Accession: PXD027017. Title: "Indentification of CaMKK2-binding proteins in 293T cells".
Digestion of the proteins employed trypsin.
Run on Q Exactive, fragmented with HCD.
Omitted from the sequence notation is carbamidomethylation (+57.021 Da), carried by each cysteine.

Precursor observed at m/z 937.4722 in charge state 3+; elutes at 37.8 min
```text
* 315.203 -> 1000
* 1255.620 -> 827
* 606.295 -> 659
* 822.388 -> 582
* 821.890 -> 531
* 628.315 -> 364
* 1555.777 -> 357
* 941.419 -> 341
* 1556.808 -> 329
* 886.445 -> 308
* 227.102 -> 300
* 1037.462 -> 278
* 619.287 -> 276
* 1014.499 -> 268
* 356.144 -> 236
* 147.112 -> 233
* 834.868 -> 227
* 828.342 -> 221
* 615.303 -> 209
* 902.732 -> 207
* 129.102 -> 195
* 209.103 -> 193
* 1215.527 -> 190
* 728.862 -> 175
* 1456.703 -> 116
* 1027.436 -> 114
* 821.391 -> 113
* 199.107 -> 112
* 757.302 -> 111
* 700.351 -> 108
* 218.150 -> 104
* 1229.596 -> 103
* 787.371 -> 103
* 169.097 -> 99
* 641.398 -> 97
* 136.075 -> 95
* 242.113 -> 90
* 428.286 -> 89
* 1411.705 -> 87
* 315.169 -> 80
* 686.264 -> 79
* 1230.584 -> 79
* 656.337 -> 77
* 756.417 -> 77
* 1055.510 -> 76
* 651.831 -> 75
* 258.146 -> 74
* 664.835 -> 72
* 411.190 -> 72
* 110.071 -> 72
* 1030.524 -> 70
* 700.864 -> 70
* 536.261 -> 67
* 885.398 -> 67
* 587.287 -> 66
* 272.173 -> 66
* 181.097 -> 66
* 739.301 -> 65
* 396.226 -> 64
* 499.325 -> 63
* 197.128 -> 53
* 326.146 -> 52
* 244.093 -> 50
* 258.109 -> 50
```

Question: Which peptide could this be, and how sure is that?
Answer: HAPSPEPAVQGTGVAGVPEESGDAAAIPAK
Probability: 99%

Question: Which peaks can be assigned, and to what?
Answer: 147.112: y1; 218.150: y2; 315.203: y3; 428.286: y4; 499.325: y5; 641.398: y7; 756.417: y8; 1255.620: y13; 628.315: y13^2; 1411.705: y15; 209.103: b2; 619.287: b6; 787.371: b8; 886.445: b9; 1014.499: b10; 536.261: b11^2; 1229.596: b13; 615.303: b13^2; 664.835: b14^2; 700.351: b15^2; 1456.703: b16; 728.862: b16^2; 1555.777: b17; 129.102: y1-18; 606.295: b13-18^2; 169.097: int. AP; 197.128: int. VP; 199.107: int. PE-28; 227.102: int. PE; 244.093: int. GDA; 258.109: int. DAA; 258.146: int. TGV; 356.144: int. PEE; 396.226: int. PAVQ; 411.190: int. PSPE; 110.071: H immonium

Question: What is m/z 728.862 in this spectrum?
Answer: That's b16^2 at m/z 728.862, in other words the first 16 residues (HAPSPEPAVQGTGVAG), charge 2+.

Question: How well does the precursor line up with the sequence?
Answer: The error is +2.3 ppm relative to the theoretical m/z of 937.4700.

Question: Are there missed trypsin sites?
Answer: Zero missed sites.